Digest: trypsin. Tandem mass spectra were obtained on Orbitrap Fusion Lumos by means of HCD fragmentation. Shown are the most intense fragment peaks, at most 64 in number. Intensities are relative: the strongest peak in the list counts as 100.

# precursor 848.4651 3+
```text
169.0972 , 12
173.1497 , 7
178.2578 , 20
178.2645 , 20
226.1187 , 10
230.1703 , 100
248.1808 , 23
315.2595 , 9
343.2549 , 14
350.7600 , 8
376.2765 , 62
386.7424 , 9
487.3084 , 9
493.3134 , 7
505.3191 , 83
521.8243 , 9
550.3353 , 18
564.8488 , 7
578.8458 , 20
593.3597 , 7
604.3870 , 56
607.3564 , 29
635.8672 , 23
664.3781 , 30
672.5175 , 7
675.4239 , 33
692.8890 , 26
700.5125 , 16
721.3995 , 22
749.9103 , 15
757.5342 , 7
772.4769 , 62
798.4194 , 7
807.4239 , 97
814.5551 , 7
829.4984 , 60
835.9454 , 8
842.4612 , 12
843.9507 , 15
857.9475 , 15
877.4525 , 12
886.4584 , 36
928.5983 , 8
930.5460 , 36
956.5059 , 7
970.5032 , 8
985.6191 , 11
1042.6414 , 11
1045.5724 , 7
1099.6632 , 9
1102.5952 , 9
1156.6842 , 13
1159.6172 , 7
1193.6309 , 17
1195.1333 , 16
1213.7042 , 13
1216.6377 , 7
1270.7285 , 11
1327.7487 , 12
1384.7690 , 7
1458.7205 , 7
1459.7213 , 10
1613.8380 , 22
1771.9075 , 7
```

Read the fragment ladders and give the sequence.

Taking the precursor at m/z 848.4651 with its charge of 3+, we get a neutral mass of 2542.373 Da.

Stepping through the y ions from the C-terminus, beginning from water plus a proton (19.018):
y1 376.2765: +357.2587 = K(+229.16)
y2 505.3191: +129.0426 = E
y3 604.3870: +99.0679 = V
y4 675.4239: +71.0369 = A
y5 772.4769: +97.0530 = P
y6 829.4984: +57.0215 = G
y7 930.5460: +101.0476 = T
y8 1045.5724: +115.0264 = D
y9 1102.5952: +57.0228 = G
y10 1159.6172: +57.0220 = G
y11 1216.6377: +57.0205 = G
The gap from the last y ion to the whole peptide (MH+) is 1326.74, which corresponds to a gap (residues unknown)

Beginning at a proton (1.007), read the b ions from the N-terminus:
b1 343.2549: +342.2476 = L/I with the terminal +229.16
b2 700.5125: +357.2576 = K(+229.16)
b3 757.5342: +57.0217 = G
b4 814.5551: +57.0209 = G
b? 928.5983: +114.0432 = possibly N, or G + G
b? 985.6191: +57.0208 = G
b? 1042.6414: +57.0223 = G
b? 1099.6632: +57.0218 = G
b? 1156.6842: +57.0210 = G
b? 1213.7042: +57.0200 = G
b? 1270.7285: +57.0243 = G
b? 1327.7487: +57.0202 = G
b? 1384.7690: +57.0203 = G
b? 1613.8380: +229.0690 = a gap that may be D + N (this step gives no order)
b? 1771.9075: +158.0695 = a gap that may be A + S, or G + T (this step gives no order)

What the steps support is (+229.16)-LK(+229.16)GG<gap 114.0432>GGGGGGGGGGDTGPAVEK(+229.16); they leave the rest open. Any L could be I.

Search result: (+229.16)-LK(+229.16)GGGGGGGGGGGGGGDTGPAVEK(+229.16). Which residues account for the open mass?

The gap of 114.0432 is GG, calculated 114.043.
Whole peptide: calculated 2542.371 Da, measured 2542.373.

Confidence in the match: 99%
Peak assignments: 169.0972 int. PA, 226.1187 int. GPA, 230.1703 whole tag, 315.2595 a1, 343.2549 b1, 350.7600 b2++, 376.2765 y1, 386.7424 y5++, 487.3084 y2-H2O, 493.3134 b7++, 505.3191 y2, 521.8243 b8++, 550.3353 b9++, 578.8458 b10++, 604.3870 y3, 607.3564 b11++, 635.8672 b12++, 664.3781 b13++, 672.5175 a2, 675.4239 y4, 692.8890 b14++, 700.5125 b2, 721.3995 b15++, 749.9103 b16++, 757.5342 b3, 772.4769 y5, 798.4194 b17-H2O++, 807.4239 b17++, 814.5551 b4, 829.4984 y6, 842.4612 prec-H2O+++, 857.9475 b18++, 877.4525 b19-H2O++, 886.4584 b19++, 928.5983 b6, 930.5460 y7, 970.5032 b21++, 985.6191 b7, 1042.6414 b8, 1045.5724 y8, 1099.6632 b9, 1102.5952 y9, 1156.6842 b10, 1159.6172 y10, 1213.7042 b11, 1216.6377 y11, 1270.7285 b12, 1327.7487 b13, 1384.7690 b14, 1613.8380 b17, 1771.9075 b19